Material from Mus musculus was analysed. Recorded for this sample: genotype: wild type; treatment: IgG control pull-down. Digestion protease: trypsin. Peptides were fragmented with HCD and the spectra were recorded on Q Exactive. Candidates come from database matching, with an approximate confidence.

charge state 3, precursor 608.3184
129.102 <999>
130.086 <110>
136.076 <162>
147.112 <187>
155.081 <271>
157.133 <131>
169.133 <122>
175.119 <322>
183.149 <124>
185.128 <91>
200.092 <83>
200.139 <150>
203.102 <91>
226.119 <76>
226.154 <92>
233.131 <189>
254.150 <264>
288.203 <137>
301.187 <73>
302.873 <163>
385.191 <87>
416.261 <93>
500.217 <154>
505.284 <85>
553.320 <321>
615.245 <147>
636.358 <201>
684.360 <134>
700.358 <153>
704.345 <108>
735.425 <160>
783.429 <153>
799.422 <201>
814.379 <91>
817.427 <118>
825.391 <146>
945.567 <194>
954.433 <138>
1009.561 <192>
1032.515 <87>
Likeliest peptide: KAPGVMDN[Deamidated]PLVM[Oxidation]HQLR - 0.75 / KAPGVMDN[Deamidated]P[Oxidation]LVMHQLR - 0.15
Protein match: Myosin-6 (Myh6, Q02566) | Protein positions: 681-696
Matched peaks (first sequence):
m/z 175.12: y1
m/z 200.14: b2
m/z 226.12: APG internal
m/z 254.15: PGV internal
m/z 288.20: y2
m/z 385.19: PGVM internal
m/z 416.26: y3
m/z 500.22: PGVMD internal
m/z 505.28: y8^2
m/z 553.32: y4
m/z 615.25: PGVMDN[Deamidated] internal
m/z 636.36: y5-CH4SO
m/z 700.36: y5
m/z 704.35: b13^2
m/z 735.43: y6-CH4SO
m/z 799.42: y6
m/z 814.38: b8
m/z 945.57: y8-CH4SO
m/z 1009.56: y8